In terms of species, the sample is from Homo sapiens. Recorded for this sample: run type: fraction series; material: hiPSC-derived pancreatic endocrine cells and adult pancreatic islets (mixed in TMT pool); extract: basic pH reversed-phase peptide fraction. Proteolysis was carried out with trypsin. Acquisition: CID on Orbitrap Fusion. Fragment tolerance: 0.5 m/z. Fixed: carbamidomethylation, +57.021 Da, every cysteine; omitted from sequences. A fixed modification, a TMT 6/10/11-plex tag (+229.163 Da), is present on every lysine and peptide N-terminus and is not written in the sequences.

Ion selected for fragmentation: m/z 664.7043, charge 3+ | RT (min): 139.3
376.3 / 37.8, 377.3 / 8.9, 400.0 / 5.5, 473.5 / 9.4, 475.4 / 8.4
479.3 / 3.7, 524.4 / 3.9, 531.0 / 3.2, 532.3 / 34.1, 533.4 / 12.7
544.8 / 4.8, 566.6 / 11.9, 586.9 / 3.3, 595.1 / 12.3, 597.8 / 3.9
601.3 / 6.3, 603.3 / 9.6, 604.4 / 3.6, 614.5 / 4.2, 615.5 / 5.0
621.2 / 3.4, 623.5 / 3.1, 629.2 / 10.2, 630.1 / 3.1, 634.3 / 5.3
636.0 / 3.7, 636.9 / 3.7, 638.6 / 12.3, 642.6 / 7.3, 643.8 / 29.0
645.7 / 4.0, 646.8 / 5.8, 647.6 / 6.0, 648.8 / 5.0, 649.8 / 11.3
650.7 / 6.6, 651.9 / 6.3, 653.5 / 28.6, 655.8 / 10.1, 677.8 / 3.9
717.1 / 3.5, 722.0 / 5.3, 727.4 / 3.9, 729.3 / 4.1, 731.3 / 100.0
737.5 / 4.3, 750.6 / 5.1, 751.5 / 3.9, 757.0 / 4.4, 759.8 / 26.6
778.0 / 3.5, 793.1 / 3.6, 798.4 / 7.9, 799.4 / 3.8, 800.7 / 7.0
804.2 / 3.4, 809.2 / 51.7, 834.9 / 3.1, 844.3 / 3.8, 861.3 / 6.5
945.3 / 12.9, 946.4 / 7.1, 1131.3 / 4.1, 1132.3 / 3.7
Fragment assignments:
* 376.3 = y1 +K
* 475.4 = y2 +V
* 532.3 = y3 +G
* 603.3 = y4 +A
* 524.4 = y8^2
* 597.8 = y9^2 +F
* 727.4 = b5
* 798.4 = b6 +A
* 945.3 = b7 +F
* 473.5 = b7^2
* 566.6 = b8^2 +W
* 595.1 = b9^2 +G
* 638.6 = b10^2 +S
* 731.3 = b12^2 +NA
* 759.8 = b13^2 +G
* 809.2 = b14^2 +V
* 629.2 = b10-18^2
* 377.3 = y1 iso1
* 533.4 = y3 iso1
* 604.4 = y4 iso1
* 799.4 = b6 iso1
* 946.4 = b7 iso1
Leading candidate: GTPEIAFWGSNAGVK (0.99)
Molecular formula: C86[13C]8H144N20[15N]2O25
Calculated monoisotopic mass: 1991.0882 Da
Error: +1.4 ppm
Backbone bonds with an ion: 10 of 14
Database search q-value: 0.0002
Protein: PH and SEC7 domain-containing protein 3 (PSD3, Q9NYI0)
Protein positions: 536-550
Precursor neutral mass: 1991.091 Da